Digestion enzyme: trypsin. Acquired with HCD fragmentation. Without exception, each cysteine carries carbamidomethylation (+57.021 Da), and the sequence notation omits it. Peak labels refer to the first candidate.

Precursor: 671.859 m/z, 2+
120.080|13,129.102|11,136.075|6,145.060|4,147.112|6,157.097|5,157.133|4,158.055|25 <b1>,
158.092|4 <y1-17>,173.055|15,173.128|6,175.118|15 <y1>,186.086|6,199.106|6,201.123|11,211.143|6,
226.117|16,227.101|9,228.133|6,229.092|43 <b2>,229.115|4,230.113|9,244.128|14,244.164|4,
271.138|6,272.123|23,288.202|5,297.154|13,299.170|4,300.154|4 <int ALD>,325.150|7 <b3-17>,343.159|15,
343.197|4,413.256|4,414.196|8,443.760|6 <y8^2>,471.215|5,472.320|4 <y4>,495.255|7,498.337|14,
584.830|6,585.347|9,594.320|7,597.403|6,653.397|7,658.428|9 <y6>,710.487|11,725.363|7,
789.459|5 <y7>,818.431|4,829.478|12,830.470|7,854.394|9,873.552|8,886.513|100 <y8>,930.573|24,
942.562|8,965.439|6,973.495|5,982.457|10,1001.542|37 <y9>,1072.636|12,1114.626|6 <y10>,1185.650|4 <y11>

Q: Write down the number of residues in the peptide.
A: 12 residues in total.

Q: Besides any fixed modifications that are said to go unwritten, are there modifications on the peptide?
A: Yes, it bears carbamylation on the N-terminus.

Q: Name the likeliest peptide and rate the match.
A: [Carbamyl]-NALDPMSVLLAR (almost certain, 99%)